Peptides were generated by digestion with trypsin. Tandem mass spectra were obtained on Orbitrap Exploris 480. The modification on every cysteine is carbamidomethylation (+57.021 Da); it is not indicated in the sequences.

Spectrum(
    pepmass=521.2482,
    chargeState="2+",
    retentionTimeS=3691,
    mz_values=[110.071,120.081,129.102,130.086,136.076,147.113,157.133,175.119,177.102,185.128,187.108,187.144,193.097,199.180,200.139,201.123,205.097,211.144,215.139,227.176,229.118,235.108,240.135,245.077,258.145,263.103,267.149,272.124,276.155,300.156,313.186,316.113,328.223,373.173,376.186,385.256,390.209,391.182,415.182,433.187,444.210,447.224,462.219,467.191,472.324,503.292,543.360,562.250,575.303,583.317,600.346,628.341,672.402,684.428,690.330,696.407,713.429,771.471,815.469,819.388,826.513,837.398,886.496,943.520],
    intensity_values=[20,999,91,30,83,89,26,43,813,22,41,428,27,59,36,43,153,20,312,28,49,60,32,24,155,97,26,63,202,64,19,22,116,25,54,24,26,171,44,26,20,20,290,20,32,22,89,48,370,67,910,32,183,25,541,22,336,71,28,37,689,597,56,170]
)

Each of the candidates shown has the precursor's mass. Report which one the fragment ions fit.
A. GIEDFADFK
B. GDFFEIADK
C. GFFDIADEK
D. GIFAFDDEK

C, which is GFFDIADEK.

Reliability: 0.99
Ions assigned: 147.11 y1 | 276.16 y2 | 391.18 y3 | 462.22 y4 | 575.30 y5 | 690.33 y6 | 837.40 y7 | 205.10 b2 | 467.19 b4 | 129.10 y1-H2O | 130.09 y1-NH3 | 258.15 y2-H2O | 373.17 y3-H2O | 444.21 y4-H2O | 819.39 y7-H2O | 177.10 a2 | 157.13 IA-CO internal | 185.13 IA internal | 201.12 DI-CO internal | 229.12 DI internal | 235.11 FD-CO internal | 245.08 DE internal | 263.10 FD internal | 300.16 DIA internal | 316.11 ADE internal | 376.19 FDI internal | 415.18 DIAD internal | 447.22 FDIA internal | 120.08 immonium F